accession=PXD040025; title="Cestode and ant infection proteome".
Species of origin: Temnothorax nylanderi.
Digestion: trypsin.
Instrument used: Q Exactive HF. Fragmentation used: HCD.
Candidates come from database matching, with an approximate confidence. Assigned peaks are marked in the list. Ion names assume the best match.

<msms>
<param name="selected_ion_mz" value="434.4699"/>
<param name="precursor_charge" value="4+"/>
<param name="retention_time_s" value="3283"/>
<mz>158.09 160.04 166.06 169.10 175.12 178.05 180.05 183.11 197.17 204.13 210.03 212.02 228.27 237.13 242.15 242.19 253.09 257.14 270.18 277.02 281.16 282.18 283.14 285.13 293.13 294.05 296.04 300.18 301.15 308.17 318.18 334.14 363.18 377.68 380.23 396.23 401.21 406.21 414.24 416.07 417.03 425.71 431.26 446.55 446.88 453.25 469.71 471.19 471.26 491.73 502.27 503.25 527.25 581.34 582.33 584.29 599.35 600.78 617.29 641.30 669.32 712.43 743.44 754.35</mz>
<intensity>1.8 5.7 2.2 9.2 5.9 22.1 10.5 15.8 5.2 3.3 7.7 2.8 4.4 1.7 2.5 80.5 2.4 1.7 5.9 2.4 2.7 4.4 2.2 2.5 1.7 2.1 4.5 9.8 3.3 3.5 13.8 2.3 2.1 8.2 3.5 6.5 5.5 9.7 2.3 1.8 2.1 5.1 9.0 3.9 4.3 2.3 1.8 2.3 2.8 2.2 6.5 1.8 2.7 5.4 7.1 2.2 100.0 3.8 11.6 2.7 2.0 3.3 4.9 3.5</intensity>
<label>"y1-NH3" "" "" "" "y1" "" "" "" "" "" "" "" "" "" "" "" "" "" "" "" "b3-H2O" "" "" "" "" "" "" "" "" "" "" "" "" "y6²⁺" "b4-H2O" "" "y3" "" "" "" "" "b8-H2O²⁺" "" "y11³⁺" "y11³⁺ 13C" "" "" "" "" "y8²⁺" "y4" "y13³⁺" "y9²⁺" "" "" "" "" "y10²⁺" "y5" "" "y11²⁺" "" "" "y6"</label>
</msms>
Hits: {"QVAVHFADLHDTPER": "90%"}
Formula: C76H115N23O24; Mass error: +1.1 ppm; Bond coverage: 10 of 14; Precursor neutral mass: 1733.850 Da